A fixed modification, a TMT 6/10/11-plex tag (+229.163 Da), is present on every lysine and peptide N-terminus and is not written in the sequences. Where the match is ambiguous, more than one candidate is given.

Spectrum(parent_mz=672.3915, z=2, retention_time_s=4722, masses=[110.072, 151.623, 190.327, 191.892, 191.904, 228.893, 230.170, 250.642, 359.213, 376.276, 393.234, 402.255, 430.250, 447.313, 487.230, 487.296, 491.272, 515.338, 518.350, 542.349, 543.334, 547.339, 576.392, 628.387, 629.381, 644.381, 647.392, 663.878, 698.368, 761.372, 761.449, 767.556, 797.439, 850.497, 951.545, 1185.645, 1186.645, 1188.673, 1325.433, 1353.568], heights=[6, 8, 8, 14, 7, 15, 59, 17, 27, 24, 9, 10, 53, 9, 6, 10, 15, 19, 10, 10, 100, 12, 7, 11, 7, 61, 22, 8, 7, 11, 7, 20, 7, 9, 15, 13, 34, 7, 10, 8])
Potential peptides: {"YTGFVGNK": "90%"}
PTMs: only the fixed ones; Formula: C57[13C]8H100N12[15N]2O16; Calculated monoisotopic mass: 1342.7651 Da; Error: +2.5 ppm; Share of listed intensity explained: 22%; Observed mass: 1342.768 Da
Labelled peaks: 230.170 [tag ion] | 376.276 [y1] | 393.234 [b1] | 547.339 [y3] | 629.381 [y4-NH3] | 663.878 [precursor-NH3++] | 698.368 [b4] | 797.439 [b5] | 850.497 [y6] | 951.545 [y7]

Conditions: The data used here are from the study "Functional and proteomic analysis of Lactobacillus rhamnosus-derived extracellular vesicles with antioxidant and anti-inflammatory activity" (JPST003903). The sample is from Lacticaseibacillus rhamnosus. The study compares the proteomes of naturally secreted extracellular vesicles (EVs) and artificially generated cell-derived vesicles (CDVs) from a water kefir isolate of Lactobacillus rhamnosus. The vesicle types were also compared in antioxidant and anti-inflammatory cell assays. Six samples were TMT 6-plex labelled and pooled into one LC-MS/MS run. Cleaved with trypsin. Frag. method: HCD.